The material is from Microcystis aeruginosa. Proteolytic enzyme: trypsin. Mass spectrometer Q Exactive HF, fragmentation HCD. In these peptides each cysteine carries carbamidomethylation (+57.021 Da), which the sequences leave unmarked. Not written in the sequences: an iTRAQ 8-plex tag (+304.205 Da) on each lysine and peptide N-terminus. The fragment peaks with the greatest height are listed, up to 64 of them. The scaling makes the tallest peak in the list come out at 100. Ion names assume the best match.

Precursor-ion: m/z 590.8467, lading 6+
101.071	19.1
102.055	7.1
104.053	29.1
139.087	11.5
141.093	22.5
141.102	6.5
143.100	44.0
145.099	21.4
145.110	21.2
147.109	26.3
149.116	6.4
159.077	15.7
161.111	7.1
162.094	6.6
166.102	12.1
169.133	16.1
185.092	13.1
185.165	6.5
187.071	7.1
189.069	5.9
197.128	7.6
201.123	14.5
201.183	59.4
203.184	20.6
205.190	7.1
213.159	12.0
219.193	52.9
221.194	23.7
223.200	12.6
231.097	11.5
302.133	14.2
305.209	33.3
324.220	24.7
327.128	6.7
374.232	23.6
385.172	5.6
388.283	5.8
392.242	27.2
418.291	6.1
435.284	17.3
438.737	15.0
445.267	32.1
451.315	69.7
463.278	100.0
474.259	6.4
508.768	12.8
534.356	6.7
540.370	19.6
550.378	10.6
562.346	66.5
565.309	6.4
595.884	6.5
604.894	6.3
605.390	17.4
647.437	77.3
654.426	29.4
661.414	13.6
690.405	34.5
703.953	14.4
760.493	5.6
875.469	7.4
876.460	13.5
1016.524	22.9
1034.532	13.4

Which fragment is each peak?
mz,ion
101.071,immonium Q
102.055,immonium E
104.053,immonium M
159.077,int. AS
169.133,int. PV-CO
185.165,int. VL-CO
187.071,int. N[Deamidated]A
189.069,int. GM
197.128,int. PV
201.123,int. SI
213.159,int. VL
231.097,int. TE
302.133,int. TEA
305.209,whole tag
324.220,y3^2
392.242,b1
435.284,a2
445.267,b2-H2O
451.315,y1
463.278,b2
534.356,a3
540.370,y4^2
550.378,y2
562.346,b3
595.884,y5-H2O^2
604.894,y5^2
647.437,y3
654.426,y6^2
661.414,int. VEK
690.405,b4
703.953,y7^2
760.493,y8^2
876.460,b6
1016.524,b8-H2O
1034.532,b8

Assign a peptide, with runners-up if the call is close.
SAVQN[Deamidated]AASIAGMVLTTEALVVEKPVK (95%)

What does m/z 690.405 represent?
That's b4 at m/z 690.405, in other words the first 4 residues (SAVQ), charge 1+.

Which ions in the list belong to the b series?
b1, b2, b3, b4, b6 and b8.

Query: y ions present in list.
y1, y2, y3, y4, y5, y6, y7 and y8.

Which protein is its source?
Chaperonin GroEL (groEL2, B0JMZ9), residues 504 to 529.